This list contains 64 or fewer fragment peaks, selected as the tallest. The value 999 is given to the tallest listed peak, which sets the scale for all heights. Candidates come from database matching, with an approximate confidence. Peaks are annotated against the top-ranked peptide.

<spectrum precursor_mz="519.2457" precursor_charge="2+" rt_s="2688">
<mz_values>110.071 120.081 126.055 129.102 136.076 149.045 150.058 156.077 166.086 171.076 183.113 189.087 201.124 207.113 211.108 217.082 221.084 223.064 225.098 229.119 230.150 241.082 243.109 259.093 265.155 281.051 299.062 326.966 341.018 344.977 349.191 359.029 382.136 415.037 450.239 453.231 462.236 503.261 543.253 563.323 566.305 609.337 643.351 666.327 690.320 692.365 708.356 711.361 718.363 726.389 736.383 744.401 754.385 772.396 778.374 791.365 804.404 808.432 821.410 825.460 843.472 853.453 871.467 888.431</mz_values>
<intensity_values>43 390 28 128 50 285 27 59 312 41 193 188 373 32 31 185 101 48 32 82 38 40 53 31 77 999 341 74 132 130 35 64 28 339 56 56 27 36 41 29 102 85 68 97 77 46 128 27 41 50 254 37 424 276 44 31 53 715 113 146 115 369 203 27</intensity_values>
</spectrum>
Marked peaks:
- y1, 150.058
- a2, 189.087
- b2, 217.082
- y3, 349.191
- y4, 450.239
- y5, 563.323
- y6, 692.365
- y7, 821.410
- b8, 888.431
Best match: SEEELTKAM
P(correct): 0.90
Theoretical neutral mass: 1036.4747 Da
Error: +2.1 ppm
Bonds covered: 6 of 8
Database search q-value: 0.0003
Protein match: Peroxisomal biogenesis factor 19 (PEX19, P40855)
Location: 149-157
Protein's organism: Homo sapiens
Residues whose order the peaks leave open: S1-E2, K7-A8

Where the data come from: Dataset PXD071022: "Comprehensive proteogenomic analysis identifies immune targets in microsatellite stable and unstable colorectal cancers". Organism of origin: Homo sapiens. Recorded for this sample: material: primary tumor tissue (large intestine); clinical group: colorectal adenocarcinoma; extract: HLA class I peptides (W6/32 immunoprecipitation). Was there a digestion step? No, the peptides were measured without protease treatment. Instrument used: Orbitrap Ascend.